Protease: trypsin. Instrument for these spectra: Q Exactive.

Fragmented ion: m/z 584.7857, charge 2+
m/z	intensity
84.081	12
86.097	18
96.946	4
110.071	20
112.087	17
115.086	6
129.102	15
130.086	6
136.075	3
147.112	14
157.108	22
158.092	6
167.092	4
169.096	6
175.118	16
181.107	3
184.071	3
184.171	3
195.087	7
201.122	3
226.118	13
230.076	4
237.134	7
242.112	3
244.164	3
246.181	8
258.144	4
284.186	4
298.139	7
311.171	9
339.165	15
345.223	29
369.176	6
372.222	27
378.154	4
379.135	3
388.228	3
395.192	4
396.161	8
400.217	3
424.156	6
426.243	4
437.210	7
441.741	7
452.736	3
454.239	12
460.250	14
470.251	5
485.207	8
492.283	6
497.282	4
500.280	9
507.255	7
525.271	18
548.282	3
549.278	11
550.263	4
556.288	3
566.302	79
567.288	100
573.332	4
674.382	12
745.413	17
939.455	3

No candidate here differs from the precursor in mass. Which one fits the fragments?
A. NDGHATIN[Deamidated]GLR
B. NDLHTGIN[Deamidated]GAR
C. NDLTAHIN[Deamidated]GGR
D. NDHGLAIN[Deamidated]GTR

Best fit: A

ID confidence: 0.99
Peak labels:
345.223,y3
157.108,y1-H2O
110.071,immonium H
86.097,immonium L/I
745.413,y7
112.087,immonium R-NH3
175.118,y1
460.250,y4
674.382,y6
396.161,a4
441.741,y8^2+
424.156,b4
158.092,y1-NH3
470.251,y9^2+
573.332,y5
230.076,b2